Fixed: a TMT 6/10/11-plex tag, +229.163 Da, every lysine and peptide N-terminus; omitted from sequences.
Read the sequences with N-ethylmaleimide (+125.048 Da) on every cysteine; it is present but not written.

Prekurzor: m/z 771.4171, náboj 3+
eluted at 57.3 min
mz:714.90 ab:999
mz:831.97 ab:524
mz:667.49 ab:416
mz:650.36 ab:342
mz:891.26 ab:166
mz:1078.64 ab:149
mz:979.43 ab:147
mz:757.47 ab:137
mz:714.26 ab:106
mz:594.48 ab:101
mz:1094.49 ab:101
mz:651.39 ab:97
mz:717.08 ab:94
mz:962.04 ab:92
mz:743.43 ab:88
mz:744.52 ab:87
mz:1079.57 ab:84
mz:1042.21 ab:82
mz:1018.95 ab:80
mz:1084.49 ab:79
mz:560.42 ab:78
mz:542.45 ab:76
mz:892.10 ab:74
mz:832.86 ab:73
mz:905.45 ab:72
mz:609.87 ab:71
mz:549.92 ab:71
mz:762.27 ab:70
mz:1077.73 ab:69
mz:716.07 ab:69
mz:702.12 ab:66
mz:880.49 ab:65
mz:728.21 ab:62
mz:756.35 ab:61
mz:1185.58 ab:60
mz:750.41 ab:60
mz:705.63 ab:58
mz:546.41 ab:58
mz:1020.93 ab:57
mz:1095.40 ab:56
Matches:
1) PGLRPAPNSVDVDDFINTR 99%
Formula: C98[13C]4H163N28[15N]O32 | Calculated monoisotopic mass: 2311.2123 Da | Precursor mass error: +7.4 ppm | Explained intensity: 43% | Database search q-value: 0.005 | Organism: Mus musculus | Precursor neutral mass: 2311.229 Da
Fragment ions: 831.97: b(14)^2, 667.49: b(11)^2, 650.36: y(5), 979.43: y(8), 1094.49: y(9), 651.39: y(5)+i, 717.08: b(12)^2, 962.04: b(16)^2, 1018.95: b(17)^2, 560.42: b(9)^2, 905.45: b(15)^2, 609.87: b(10)^2, 880.49: y(7), 750.41: b(5), 1095.40: y(9)+i

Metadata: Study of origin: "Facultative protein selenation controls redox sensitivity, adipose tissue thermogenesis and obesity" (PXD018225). Sample: Mus musculus. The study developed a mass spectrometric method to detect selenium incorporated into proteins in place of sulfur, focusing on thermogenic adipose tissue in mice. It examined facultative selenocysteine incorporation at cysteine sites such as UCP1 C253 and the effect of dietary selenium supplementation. Digestion was done with trypsin. Acquisition: CID on LTQ Orbitrap Velos. MS2 resolution: low (0.5 m/z tolerance).